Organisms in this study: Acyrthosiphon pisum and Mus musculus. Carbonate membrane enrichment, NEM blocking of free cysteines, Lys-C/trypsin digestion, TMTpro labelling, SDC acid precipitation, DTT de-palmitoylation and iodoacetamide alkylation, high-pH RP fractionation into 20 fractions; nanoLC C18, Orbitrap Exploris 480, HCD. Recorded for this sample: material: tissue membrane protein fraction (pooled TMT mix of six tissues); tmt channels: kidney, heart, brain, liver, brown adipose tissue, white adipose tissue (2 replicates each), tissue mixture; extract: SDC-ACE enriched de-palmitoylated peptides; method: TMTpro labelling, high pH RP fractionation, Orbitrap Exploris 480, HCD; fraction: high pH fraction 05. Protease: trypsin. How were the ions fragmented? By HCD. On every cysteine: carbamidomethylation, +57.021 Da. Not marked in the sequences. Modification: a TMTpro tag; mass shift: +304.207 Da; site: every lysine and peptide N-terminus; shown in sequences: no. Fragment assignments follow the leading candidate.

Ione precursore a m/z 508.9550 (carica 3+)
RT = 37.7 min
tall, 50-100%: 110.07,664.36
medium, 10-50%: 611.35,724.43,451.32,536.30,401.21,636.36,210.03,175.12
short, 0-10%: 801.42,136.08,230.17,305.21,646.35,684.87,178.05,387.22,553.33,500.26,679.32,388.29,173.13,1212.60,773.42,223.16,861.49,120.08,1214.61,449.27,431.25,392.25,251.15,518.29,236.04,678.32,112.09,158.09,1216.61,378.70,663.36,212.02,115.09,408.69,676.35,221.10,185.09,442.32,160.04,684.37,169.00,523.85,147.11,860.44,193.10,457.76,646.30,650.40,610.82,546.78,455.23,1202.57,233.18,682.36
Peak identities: y1 = 451.32; y2 = 611.35; y3 = 724.43; y4 = 861.49; y4^2 = 431.25; b1 = 392.25; b2 = 449.27; b3 = 536.30; b4 = 664.36; b5 = 801.42; b5^2 = 401.21; b6^2 = 457.76; b3-H2O = 518.29; b4-H2O = 646.35; a4 = 636.36; a5 = 773.42; int HI-CO = 223.16; int HI = 251.15; H immonium = 110.07; cleaved tag = 305.21
Potential peptides:
1. SGSQHICK (very strong, 99%)
Elemental formula: C52[13C]14H111N15[15N]4O19S
Theoretical neutral mass: 1523.8375 Da
Error: +3.7 ppm
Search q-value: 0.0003
Source protein: mRNA (2'-O-methyladenosine-N(6)-)-methyltransferase (Pcif1, P59114)
Location: 619-626
Organism: Mus musculus
Order not shown by the fragments: none